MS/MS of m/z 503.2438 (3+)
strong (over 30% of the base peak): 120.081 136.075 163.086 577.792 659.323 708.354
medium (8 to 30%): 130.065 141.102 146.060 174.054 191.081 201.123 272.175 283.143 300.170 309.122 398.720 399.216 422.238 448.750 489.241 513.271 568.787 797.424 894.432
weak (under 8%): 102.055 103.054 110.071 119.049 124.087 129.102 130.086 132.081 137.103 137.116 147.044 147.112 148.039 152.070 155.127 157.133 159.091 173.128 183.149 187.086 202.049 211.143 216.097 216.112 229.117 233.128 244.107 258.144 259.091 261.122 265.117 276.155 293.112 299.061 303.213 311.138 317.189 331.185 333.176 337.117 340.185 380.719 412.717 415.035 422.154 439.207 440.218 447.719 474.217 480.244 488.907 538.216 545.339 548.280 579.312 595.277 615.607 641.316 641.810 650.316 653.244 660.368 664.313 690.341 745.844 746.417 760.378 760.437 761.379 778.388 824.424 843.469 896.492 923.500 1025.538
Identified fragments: 147.112 -> y1, 303.213 -> y2, 545.339 -> y4, 660.368 -> y5, 797.424 -> y6, 399.216 -> y6^2+, 896.492 -> y7, 448.750 -> y7^2+, 1025.538 -> y8, 513.271 -> y8^2+, 577.792 -> y9^2+, 659.323 -> y10^2+, 191.081 -> b1, 129.102 -> y1-H2O, 130.086 -> y1-NH3, 568.787 -> y9-H2O^2+, 650.316 -> y10-H2O^2+, 163.086 -> a1, 201.123 -> internal EV-CO, 229.117 -> internal EV, 259.091 -> internal EE, 265.117 -> internal YE-CO, 293.112 -> internal YE, 422.154 -> internal YEE, 102.055 -> imm. E, 110.071 -> imm. H, 120.081 -> imm. F, 136.075 -> imm. Y
Possible peptides: {"[Carbamyl]-FYEEVHDLERK": 0.99}
Mods: carbamylation on the N-terminus
Chemical formula: C67H98N18O22
Precursor error: -0.5 ppm
Intensity explained: 61%
Bond coverage: 9 of 10
Residues whose order the peaks leave open: L8-E9

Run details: The sample was taken from Homo sapiens. Conditions of this sample: material: cells; strain: 143B.TK- and its rho0 derivative (mixed); method: SILAC labelling, Q Exactive; silac mix: rho0 cells versus parental 143B.TK- cells; fraction: pH 5. The proteins had been digested by trypsin. Precursors were fragmented using HCD.